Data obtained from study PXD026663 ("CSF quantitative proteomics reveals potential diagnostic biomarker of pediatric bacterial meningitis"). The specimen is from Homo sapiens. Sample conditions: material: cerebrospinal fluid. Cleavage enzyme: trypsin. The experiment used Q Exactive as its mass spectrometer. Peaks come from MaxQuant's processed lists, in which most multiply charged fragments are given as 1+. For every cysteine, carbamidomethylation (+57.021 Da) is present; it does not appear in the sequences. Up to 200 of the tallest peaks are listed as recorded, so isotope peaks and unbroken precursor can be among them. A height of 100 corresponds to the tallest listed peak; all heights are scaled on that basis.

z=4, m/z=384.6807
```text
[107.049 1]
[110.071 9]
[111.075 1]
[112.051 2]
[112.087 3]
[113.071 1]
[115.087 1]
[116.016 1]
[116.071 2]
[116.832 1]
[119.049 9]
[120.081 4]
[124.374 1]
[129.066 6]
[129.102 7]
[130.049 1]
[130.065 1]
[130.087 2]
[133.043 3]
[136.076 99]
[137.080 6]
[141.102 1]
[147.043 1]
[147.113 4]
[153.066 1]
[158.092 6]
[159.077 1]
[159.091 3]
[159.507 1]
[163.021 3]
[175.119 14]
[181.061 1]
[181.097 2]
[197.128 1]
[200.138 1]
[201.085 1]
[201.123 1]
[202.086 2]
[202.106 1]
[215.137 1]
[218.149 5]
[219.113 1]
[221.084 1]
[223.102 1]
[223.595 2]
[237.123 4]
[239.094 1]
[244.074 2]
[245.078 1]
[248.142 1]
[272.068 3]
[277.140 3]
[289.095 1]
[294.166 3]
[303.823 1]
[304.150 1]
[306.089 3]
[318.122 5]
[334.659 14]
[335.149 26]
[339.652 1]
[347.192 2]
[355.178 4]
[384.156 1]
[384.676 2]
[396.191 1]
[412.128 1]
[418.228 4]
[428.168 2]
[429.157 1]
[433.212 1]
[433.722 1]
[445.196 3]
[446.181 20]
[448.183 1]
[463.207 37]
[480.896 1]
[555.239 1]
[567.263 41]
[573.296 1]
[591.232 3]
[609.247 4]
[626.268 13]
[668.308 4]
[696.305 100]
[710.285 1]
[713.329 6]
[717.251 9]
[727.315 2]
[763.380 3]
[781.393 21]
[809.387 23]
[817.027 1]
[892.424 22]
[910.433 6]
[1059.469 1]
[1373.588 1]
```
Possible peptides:
1) HRTGDEITYQCR | 0.99
Molecular formula: C62H98N22O22S
Theoretical neutral mass: 1534.6947 Da
Error: -0.6 ppm
Bonds covered: 8 of 11
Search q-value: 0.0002
Protein match: Complement factor H (CFH, P08603)
Location: 284-295
Neutral mass: 1534.694 Da
Assigned peaks: 110.071 is immonium H, 111.075 is immonium H isotope, 112.087 is immonium R-NH3, 133.043 is immonium C(cam), 136.076 is immonium Y, 137.080 is immonium Y isotope, 158.092 is y1-NH3+, 159.077 is TG internal, 175.119 is y1+, 197.128 is IT-H2O internal, 215.137 is IT internal, 223.595 is y3-NH3++, 245.078 is DE internal, 277.140 is b2-NH3+, 289.095 is QC internal, 294.166 is b2+, 304.150 is b8+++, 318.122 is y2-NH3+, 335.149 is y2+, 339.652 is b6-H2O++, 396.191 is b7-H2O++, 445.196 is y3-H2O+, 446.181 is y3-NH3+, 463.207 is y3+, 567.263 is b5+, 609.247 is y4-NH3+, 626.268 is y4+, 668.308 is a6+, 696.305 is b6+, 710.285 is y5-NH3+, 727.315 is y5+, 781.393 is a7+, 809.387 is b7+, 892.424 is b8-H2O+, 910.433 is b8+